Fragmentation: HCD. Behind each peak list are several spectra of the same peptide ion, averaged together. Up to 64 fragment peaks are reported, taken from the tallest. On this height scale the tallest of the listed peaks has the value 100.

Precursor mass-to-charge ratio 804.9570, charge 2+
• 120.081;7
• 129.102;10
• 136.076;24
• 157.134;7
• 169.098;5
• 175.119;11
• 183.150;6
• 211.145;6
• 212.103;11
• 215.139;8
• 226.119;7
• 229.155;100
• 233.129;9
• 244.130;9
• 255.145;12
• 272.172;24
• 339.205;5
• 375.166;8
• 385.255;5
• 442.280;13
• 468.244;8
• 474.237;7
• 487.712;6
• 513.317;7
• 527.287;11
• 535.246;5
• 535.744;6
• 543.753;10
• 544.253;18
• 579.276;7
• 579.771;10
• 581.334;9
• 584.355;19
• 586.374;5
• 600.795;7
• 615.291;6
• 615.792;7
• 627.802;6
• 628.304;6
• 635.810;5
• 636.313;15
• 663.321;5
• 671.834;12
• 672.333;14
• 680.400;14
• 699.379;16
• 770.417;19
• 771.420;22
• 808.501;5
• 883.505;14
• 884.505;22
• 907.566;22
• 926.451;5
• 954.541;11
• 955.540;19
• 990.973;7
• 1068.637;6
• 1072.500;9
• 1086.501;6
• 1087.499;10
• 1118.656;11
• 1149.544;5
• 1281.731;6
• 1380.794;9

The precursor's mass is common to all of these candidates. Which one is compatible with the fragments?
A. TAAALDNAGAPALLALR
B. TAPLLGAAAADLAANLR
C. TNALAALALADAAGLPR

Which one? C, TNALAALALADAAGLPR. The b and y ions that match come to 2 for A, 1 for B and 10 for C.

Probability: 99%
Fragment annotation: 175.119 -> y(1), 255.145 -> y(2)-NH3, 272.172 -> y(2), 339.205 -> internal AGLP, 385.255 -> y(3), 442.280 -> y(4), 513.317 -> y(5), 584.355 -> y(6), 699.379 -> y(7), 770.417 -> y(8), 883.505 -> y(9), 954.541 -> y(10)